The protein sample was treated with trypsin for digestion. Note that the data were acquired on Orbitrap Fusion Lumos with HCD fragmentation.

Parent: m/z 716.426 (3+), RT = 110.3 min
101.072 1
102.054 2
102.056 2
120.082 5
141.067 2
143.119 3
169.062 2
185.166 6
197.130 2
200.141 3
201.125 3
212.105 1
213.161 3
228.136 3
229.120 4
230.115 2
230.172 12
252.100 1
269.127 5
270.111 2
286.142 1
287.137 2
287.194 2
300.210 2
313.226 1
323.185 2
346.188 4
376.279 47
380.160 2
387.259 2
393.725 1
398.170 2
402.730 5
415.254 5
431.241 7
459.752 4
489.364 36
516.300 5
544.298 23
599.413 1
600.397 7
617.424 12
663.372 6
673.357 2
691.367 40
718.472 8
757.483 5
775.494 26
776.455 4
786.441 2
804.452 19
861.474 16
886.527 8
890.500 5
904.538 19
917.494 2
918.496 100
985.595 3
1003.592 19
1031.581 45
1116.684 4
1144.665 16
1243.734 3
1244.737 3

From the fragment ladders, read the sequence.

Taking the precursor at m/z 716.426 with its charge of 3+, we get a neutral mass of 2146.256 Da.

Here is the y series, read from the C-terminus and starting from water plus a proton (19.018):
y1 376.279: +357.261 = K(+229.16)
y2 489.364: +113.085 = L/I
y3 617.424: +128.060 = Q
y4 718.472: +101.048 = T
y5 775.494: +57.022 = G
y6 904.538: +129.044 = E
y8 1116.684: +212.146 = a gap consistent with L/I + V
From the last y ion up to MH+: 1030.58 = an unread stretch

b series, N-terminal residue first, counted from a proton (1.007):
b1 287.194: +286.187 = G with the terminal +229.16
b2 415.254: +128.060 = Q
b3 544.298: +129.044 = E
b4 691.367: +147.069 = F
b5 804.452: +113.085 = L/I
b6 861.474: +57.022 = G
b7 918.496: +57.022 = G
b8 1031.581: +113.085 = L/I
b9 1144.665: +113.084 = L/I
b10 1243.734: +99.069 = V

Answer: the peptide is [TMT6plex]-GQEFIGGILVEGTQIK[TMT6plex], with calculated mass 2146.240 Da. The ladders do not distinguish L from I.

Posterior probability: 0.99
Explained peaks: b7+ = 918.50, y1+ = 376.28, b8+ = 1031.58, b4+ = 691.37, y2+ = 489.36, y5+ = 775.49, b3+ = 544.30, b5+ = 804.45, a8+ = 1003.59, y6+ = 904.54, b9+ = 1144.67, b6+ = 861.47, tag ion = 230.17, y3+ = 617.42, y6-H2O+ = 886.53, y4+ = 718.47, y3-NH3+ = 600.40, a4+ = 663.37, int(LV-CO) = 185.17, imm. F = 120.08, y5-H2O+ = 757.48, b2+ = 415.25, a3+ = 516.30, int(GTQ-H2O) = 269.13, a7+ = 890.50, a5+ = 776.46, y8+ = 1116.68, int(VE) = 229.12, int(LV) = 213.16, int(IGG) = 228.14, y7-H2O+ = 985.60, b10+ 13C = 1244.74, b10+ = 1243.73, int(VE-CO) = 201.13, b4-H2O+ = 673.36, int(GTQ) = 287.14, int(TQ) = 230.12, b5-H2O+ = 786.44, b1+ = 287.19, a2+ = 387.26, imm. E = 102.06, int(TQ-H2O) = 212.11, imm. Q = 101.07, y3-H2O+ = 599.41, int(VEG) = 286.14